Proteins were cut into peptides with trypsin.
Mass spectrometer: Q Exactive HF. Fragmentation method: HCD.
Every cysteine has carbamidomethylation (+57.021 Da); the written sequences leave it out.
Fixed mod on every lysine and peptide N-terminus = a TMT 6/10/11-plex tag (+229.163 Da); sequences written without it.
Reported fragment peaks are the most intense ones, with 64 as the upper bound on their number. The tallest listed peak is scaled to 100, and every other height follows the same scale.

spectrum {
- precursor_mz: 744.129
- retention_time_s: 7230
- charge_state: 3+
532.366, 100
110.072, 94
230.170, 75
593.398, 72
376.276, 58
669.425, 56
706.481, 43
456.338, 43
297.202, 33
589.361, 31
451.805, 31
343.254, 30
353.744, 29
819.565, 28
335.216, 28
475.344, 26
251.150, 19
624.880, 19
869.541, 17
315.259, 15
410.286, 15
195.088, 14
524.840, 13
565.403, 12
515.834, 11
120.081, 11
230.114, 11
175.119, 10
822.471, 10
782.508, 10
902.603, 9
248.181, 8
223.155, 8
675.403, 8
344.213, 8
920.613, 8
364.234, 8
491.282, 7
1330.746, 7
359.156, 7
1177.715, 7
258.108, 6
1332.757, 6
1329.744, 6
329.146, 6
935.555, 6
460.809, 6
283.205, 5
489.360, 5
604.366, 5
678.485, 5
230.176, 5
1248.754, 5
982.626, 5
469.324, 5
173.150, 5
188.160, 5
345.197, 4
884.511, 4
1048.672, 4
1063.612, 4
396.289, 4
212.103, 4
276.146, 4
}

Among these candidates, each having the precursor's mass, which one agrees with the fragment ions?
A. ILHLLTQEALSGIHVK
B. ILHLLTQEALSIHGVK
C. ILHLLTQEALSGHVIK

Select B (ILHLLTQEALSIHGVK). Matching the b and y ions to the spectrum gives 21 for A, 24 for B and 21 for C.

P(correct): 0.99
Assigned peaks: 376.276 is y1; 475.344 is y2; 532.366 is y3; 669.425 is y4; 335.216 is y4^2+; 782.508 is y5; 869.541 is y6; 982.626 is y7; 343.254 is b1; 456.338 is b2; 593.398 is b3; 297.202 is b3^2+; 706.481 is b4; 353.744 is b4^2+; 819.565 is b5; 410.286 is b5^2+; 920.613 is b6; 460.809 is b6^2+; 1048.672 is b7; 524.840 is b7^2+; 1177.715 is b8; 589.361 is b8^2+; 1248.754 is b9; 624.880 is b9^2+; 935.555 is y15-H2O^2+; 902.603 is b6-H2O; 451.805 is b6-H2O^2+; 515.834 is b7-H2O^2+; 315.259 is a1; 565.403 is a3; 678.485 is a4; 195.088 is HG internal; 212.103 is TQ-H2O internal; 223.155 is LH-CO internal; 230.114 is TQ internal; 251.150 is LH internal; 258.108 is QE internal; 329.146 is QEA internal; 359.156 is TQE internal; 364.234 is LHL internal; 110.072 is imm. H; 230.170 is tag ion